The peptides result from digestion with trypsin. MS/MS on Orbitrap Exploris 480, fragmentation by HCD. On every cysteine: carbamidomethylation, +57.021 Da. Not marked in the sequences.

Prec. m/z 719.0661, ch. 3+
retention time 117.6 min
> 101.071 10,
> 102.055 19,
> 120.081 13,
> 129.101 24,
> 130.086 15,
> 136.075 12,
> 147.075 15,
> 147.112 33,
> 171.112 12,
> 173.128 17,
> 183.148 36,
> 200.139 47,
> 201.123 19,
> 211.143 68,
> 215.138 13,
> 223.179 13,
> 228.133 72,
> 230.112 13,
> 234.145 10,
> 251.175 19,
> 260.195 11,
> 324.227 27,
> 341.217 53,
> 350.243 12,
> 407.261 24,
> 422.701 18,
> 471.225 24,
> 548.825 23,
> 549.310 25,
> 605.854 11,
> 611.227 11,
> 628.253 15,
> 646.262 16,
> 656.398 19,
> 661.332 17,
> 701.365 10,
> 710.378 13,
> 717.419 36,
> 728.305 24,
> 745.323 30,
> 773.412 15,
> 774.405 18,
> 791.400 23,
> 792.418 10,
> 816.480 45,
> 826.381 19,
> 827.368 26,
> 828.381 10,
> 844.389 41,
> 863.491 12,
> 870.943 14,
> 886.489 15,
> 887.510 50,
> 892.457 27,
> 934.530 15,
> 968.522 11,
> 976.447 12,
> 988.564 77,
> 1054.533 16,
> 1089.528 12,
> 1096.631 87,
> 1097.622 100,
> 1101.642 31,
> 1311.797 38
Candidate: QCGNSVVVPLITAVSEQLIK
Conf.: 0.75
Other contenders: QCGNSVVVPLITAVSEQIIK - 0.25
Neutral mass: 2154.176 Da
Fragment ions, taking the likeliest candidate:
ion	m/z
y1	147.11
y2	260.20
y4 2+	251.18
y6	717.42
y7	816.48
y8	887.51
y9	988.56
y10	1101.64
y12	1311.80
y12 2+	656.40
b6	646.26
b7	745.32
b8	844.39
b10	1054.53
y1-H2O	129.10
y1-NH3	130.09
b6-H2O	628.25
b7-NH3	728.31
b8-H2O	826.38
b8-NH3	827.37
a1	101.07
int PLI	324.23
imm. E	102.06